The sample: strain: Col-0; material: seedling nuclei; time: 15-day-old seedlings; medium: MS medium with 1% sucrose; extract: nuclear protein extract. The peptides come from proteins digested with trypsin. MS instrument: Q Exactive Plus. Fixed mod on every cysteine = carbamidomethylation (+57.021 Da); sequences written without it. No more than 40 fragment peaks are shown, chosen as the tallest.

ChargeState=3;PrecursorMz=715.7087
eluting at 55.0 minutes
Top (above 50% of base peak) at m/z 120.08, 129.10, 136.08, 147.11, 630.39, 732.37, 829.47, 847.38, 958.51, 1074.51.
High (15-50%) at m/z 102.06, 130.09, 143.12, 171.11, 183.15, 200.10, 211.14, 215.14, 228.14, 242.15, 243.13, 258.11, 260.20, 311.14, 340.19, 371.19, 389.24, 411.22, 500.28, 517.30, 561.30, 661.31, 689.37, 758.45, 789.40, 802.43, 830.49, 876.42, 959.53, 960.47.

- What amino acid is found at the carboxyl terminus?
  Lysine [K].

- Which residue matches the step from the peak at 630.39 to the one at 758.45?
  The interval measures 128.06 and matches glutamine (Q), residue mass 128.06.

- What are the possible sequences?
  APLESYADIGGLEAQIQEIK - secure

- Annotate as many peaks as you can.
  102.06 [imm E] | 129.10 [y1-H2O] | 130.09 [y1-NH3] | 136.08 [imm Y] | 143.12 [int IG-CO] | 147.11 [y1] | 171.11 [int IG] | 183.15 [int PL-CO] | 200.10 [int AQ] | 211.14 [int PL] | 215.14 [int LE-CO] | 228.14 [int IGG] | 242.15 [int QI] | 243.13 [int LE] | 258.11 [int QE] | 260.20 [y2] | 340.19 [int PLE] | 389.24 [y3] | 411.22 [b4] | 500.28 [y4-NH3] | 517.30 [y4] | 630.39 [y5] | 661.31 [b6] | 732.37 [b7] | 758.45 [y6] | 829.47 [y7] | 847.38 [b8] | 958.51 [y8] | 960.47 [b9] | 1074.51 [b11]

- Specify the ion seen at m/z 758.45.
  Identity of m/z 758.45: y6 - the last 6 residues (QIQEIK), charge 1+.

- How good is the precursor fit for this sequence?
  By calculation the m/z is 715.7073, which means an error of +1.9 ppm.

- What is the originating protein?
  26S proteasome regulatory subunit 4 homolog A (RPT2A, Q9SZD4), residues 182 to 201 (not unique: other genes encoding it, 3).